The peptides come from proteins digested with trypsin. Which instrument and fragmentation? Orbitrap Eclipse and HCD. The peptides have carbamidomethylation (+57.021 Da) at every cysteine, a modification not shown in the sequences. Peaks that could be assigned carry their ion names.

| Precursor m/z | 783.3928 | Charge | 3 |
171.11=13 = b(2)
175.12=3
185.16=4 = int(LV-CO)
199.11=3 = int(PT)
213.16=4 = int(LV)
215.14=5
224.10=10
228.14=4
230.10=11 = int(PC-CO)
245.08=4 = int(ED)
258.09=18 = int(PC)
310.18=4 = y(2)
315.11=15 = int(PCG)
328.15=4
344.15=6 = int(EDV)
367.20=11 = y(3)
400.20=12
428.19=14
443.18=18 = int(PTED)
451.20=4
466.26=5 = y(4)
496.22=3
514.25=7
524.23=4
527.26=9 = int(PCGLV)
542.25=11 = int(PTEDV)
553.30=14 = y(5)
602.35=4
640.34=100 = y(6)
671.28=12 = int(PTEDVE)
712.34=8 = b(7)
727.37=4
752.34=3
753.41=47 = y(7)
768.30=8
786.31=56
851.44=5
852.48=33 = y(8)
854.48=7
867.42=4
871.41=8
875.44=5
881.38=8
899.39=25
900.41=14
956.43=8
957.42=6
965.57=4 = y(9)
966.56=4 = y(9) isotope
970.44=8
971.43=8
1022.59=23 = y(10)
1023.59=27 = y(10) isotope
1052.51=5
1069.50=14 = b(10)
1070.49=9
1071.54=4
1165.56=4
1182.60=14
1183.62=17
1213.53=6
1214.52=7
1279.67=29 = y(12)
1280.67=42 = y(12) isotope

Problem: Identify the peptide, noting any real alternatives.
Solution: AVPTEDVEDIPCGLVLSSVGYK
Probability: 0.99

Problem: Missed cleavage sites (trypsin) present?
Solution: No site was missed.

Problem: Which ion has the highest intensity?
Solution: Ion y(6) is the peak at m/z 640.34: the last 6 residues (SSVGYK), charge 1+.